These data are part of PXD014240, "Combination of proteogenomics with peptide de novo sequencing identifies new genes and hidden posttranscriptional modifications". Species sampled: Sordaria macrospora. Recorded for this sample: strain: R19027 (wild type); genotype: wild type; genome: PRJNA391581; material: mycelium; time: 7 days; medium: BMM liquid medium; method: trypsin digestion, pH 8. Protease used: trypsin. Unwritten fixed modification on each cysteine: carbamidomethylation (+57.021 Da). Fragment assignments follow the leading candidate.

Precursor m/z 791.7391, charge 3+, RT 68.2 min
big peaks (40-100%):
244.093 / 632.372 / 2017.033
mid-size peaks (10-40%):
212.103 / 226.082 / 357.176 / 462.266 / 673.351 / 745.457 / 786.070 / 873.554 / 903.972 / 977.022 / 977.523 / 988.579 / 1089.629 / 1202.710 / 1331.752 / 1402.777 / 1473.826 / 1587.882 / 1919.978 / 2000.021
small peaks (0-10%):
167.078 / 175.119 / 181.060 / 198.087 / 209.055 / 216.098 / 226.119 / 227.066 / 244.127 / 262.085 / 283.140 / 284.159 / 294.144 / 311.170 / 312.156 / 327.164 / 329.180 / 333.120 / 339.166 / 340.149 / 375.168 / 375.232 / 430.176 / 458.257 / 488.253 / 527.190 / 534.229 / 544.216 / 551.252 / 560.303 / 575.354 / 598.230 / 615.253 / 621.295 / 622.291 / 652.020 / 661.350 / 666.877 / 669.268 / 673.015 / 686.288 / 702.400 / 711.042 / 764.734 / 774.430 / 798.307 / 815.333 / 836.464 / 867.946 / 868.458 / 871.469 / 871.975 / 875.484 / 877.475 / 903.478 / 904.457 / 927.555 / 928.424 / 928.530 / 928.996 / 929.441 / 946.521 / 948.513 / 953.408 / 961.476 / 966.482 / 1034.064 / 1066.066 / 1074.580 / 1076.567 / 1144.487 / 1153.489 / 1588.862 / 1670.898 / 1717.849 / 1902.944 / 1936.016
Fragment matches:
y1 +R: 175.119
y3 +SL: 375.232
y4 +S: 462.266
y5 +L: 575.354
y6 +G: 632.372
y7 +L: 745.457
y8 +K: 873.554
y9 +D: 988.579
y10 +T: 1089.629
y11 +I: 1202.710
y12 +E: 1331.752
y13 +A: 1402.777
y14 +A: 1473.826
y15 +N: 1587.882
y16++ +M(ox): 867.946
y17++ +A: 903.478
y18 +N: 1919.978
y19 +P: 2017.033
y19+++: 673.015
b2 +QD: 244.093
b3 +L: 357.176
y16-CH4SO: 1670.898
y16-NH3: 1717.849
y17-CH4SO++: 871.469
y18-NH3: 1902.944
y19-NH3: 2000.021
b2-H2O: 226.082
b2-NH3: 227.066
b3-H2O: 339.166
b3-NH3: 340.149
b5-NH3: 551.252
b6-H2O: 621.295
b6-NH3: 622.291
b9-H2O: 953.408
b11-H2O: 1153.489
a2: 216.098
a3: 329.180
precursor-NH3+++: 786.070
internal-PN: 212.103
internal-DK: 244.127
internal-PNA: 283.140
internal-NAM(ox): 333.120
internal-PNAM(ox): 430.176
internal-ITDK: 458.257
internal-PNAM(ox)N: 544.216
internal-PNAM(ox)NA: 615.253
ID: QDLPNAM(ox)NAAEITDKLGLSSLR - high
Chemical formula: C99H169N29O36S; Theoretical neutral mass: 2372.2006 Da; Backbone bonds with an ion: 19 of 21; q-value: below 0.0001; Organism: Sordaria macrospora; Measured neutral mass: 2372.195 Da; Residues the ladder does not order: Q1-D2, S20-L21
Probable second peptide in the scan: TCLLGCGITTGYGAATITANVEK (3+, m/z 791.06): b2 262.085, b3 375.168, b4 488.253, y5 560.303, y6 661.350, y7 774.430, y8 875.484, y9 946.521, y11 1074.580